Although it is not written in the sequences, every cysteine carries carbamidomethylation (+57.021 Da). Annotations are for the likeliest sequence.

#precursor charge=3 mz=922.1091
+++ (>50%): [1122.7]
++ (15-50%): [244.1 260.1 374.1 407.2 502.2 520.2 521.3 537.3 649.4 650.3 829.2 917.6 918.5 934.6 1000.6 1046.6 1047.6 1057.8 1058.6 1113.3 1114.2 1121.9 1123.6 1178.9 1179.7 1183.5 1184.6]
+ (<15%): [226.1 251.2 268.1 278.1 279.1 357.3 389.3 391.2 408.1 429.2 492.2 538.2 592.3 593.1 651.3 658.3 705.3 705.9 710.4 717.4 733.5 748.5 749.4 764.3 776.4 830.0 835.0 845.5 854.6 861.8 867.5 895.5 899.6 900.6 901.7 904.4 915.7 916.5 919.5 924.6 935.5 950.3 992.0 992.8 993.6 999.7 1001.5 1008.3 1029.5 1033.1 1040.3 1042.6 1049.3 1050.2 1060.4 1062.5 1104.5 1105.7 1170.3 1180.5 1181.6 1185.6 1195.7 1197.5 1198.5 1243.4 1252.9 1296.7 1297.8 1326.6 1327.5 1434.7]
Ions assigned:
260.1 y2
374.1 y3
537.3 y4
650.3 y5
749.4 y6
710.4 y12^2
1122.7 y19^2
1179.7 y20^2
1243.4 y21^2
407.2 b3
520.2 b4
764.3 b6
1008.3 b17^2
1057.8 b18^2
502.2 b4-H2O
492.2 a4
1114.2 b19^2 or y19-H2O^2
521.3 b4 iso1
651.3 y5 iso1
Candidate: YDKIEDMAM[Oxidation]MTHLHEPGVLYNLK
Match probability: 0.75
Alternatives: YDKIEDMAMM[Oxidation]THLHEPGVLYNLK [0.15]; YDKIEDMAMMTHLHEP[Oxidation]GVLYNLK [0.05]
From protein: Myosin-8 (MYH8, P13535)
Location: 87-109
Organism: Homo sapiens
Observed mass: 2763.305 Da

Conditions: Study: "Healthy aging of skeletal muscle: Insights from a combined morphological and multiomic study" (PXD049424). The specimen is from Homo sapiens. The sample: material: skeletal muscle biopsy; clinical group: healthy (no neuromuscular disorder); extract: whole tissue protein lysate, tryptic digest. Proteins were digested with trypsin. Mass spectrometer: Orbitrap Fusion Lumos. Fragmentation method: HCD. Fragment masses are of low resolution, good to about 0.5 m/z.